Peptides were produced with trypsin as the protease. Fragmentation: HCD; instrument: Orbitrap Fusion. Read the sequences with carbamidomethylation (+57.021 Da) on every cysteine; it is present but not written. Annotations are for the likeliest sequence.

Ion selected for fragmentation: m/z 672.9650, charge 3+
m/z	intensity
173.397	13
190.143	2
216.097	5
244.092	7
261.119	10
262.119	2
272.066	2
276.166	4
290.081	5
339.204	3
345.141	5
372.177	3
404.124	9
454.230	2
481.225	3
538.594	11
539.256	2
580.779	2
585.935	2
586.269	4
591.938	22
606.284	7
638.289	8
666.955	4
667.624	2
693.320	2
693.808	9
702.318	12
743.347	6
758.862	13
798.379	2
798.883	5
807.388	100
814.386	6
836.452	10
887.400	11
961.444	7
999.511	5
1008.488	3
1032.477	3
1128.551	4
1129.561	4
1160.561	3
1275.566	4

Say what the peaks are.
m/z 807.388: y15++
m/z 591.938: y16+++
m/z 758.862: y14++
m/z 702.318: y13++
m/z 887.400: y16++
m/z 404.124: b4+
m/z 693.808: y13-NH3++
m/z 638.289: y12++
m/z 244.092: b3+
m/z 606.284: y6+
m/z 961.444: y9+
m/z 814.386: y8+
m/z 743.347: y7+
m/z 290.081: internal EC
m/z 798.883: y15-NH3++
m/z 216.097: a3+
m/z 1275.566: y12+
m/z 276.166: y2+
m/z 666.955: parent-H2O+++
m/z 1160.561: y11+
m/z 1032.477: y10+
m/z 339.204: internal PLQ
m/z 481.225: y9++
m/z 372.177: y7++
m/z 798.379: y15-H2O++
m/z 693.320: y13-H2O++
m/z 580.779: y11++
m/z 454.230: internal PLQD

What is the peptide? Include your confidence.
* GGECPLQDQAFAHGSGETR	0.99